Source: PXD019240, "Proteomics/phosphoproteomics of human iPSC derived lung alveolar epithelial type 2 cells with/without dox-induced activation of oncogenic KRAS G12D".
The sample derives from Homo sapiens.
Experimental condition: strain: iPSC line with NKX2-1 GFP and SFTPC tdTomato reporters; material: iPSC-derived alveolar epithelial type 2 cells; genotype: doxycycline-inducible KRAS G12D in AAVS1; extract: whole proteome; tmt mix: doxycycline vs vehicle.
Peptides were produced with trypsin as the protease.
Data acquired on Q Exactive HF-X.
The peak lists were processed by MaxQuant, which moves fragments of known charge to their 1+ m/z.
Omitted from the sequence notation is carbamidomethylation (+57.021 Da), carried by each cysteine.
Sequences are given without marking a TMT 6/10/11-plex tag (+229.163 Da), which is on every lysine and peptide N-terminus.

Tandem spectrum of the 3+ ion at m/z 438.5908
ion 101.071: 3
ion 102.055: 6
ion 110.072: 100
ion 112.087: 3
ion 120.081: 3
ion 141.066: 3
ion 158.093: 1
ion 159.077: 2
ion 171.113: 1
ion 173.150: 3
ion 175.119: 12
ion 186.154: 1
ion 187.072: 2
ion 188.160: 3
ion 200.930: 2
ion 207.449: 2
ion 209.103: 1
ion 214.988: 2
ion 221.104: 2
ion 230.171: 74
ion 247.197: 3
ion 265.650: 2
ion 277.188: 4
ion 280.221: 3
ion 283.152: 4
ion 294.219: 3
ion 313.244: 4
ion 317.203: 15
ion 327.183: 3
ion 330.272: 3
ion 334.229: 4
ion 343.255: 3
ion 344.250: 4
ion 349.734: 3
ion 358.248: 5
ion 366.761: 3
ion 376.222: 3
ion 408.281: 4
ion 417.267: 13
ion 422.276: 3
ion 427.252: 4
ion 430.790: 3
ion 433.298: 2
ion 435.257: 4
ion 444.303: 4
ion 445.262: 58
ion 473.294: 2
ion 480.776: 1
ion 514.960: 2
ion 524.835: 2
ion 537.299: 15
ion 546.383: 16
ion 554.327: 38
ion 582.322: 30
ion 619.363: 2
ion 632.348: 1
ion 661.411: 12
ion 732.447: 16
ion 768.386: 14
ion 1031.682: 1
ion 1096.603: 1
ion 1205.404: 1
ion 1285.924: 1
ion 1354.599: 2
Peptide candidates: {"SQHADKGL": "99%"}
Modified residues: only the fixed ones
Chemical formula: C51[13C]8H98N14[15N]2O17
Mass error: +0.1 ppm
Bond coverage: 5 of 7
Organism: Homo sapiens
Measured neutral mass: 1312.751 Da
Peak identities: [(101.071, "imm Q"), (110.072, "imm H"), (159.077, "internal AD-CO"), (171.113, "y2-H2O"), (187.072, "internal AD"), (209.103, "internal HA"), (230.171, "tag ion"), (283.152, "b3-NH3++"), (317.203, "b1"), (327.183, "b4++"), (417.267, "a2"), (427.252, "b2-H2O"), (435.257, "y6++"), (445.262, "b2"), (473.294, "internal DK"), (546.383, "y3"), (554.327, "a3"), (582.322, "b3"), (661.411, "y4"), (732.447, "y5"), (768.386, "b5")]